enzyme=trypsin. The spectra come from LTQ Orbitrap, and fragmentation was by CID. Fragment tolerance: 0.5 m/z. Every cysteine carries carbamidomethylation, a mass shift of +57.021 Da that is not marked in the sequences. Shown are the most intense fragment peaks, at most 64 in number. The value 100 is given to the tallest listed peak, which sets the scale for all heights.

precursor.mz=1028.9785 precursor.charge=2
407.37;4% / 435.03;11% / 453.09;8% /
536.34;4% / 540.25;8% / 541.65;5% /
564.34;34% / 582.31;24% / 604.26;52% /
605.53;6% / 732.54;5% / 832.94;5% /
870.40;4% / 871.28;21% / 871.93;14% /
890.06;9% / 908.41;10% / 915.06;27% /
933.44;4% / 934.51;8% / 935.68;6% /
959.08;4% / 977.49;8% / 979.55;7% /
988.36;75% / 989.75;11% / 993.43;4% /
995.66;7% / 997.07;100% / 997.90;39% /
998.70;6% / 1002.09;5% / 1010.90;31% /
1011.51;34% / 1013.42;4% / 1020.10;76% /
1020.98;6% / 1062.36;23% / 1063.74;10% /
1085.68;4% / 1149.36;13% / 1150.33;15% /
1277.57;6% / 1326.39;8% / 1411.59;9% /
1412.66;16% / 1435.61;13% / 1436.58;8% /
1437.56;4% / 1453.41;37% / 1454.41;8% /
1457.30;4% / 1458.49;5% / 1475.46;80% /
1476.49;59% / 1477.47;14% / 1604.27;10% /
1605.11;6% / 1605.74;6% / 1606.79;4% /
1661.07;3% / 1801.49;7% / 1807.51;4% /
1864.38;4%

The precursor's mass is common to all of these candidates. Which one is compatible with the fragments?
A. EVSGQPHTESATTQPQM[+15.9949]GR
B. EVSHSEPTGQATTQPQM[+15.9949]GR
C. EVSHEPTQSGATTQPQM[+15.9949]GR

EVSHEPTQSGATTQPQM[+15.9949]GR (C).

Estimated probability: 99%
Explained peaks: y5 604.26, y8 934.51, y10 1062.36, y11 1149.36, y12 1277.57, y14 1475.46, y16²⁺ 871.28, y17²⁺ 915.06, b4 453.09, b5 582.31, b8 908.41, b14 1453.41, y9-NH3 988.36, y14-NH3 1458.49, b4-H2O 435.03, b8-H2O 890.06, b9-H2O 977.49, b14-H2O 1435.61, b17-H2O 1807.51, precursor-H2O²⁺ 1020.10, y8 iso1 935.68, b14 iso1 1454.41, y14 iso1 1476.49